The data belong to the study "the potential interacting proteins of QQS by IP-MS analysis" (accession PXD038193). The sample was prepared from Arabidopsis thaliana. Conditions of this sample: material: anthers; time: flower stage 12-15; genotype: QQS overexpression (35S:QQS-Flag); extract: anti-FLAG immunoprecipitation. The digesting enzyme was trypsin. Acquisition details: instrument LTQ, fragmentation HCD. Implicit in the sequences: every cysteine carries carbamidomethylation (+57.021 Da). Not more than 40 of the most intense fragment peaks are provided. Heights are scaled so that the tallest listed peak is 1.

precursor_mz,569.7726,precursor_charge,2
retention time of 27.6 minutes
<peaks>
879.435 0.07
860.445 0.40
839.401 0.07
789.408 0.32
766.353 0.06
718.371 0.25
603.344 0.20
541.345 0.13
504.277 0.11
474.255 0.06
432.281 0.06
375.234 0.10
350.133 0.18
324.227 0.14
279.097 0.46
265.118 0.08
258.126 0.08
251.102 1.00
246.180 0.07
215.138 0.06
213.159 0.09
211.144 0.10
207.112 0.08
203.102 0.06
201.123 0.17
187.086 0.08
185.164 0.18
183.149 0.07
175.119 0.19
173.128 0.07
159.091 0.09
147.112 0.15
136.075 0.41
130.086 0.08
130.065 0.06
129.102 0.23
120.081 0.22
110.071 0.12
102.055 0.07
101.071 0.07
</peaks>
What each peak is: a2 251.102 | b2 279.097 | Y immonium 136.075 | y8 860.445 | y7 789.408 | y6 718.371 | y5 603.344 | y1 175.119 | b3 350.133 | int SI 201.123 | y4 504.277 | y3 375.234 | E immonium 102.055 | int SI-CO 173.128
Top candidate: DYAADVESIR (0.99)
Mods: none | Theoretical neutral mass: 1137.5302 Da | Error: +0.4 ppm | Stretches of unproven order: D1-Y2, S8-I9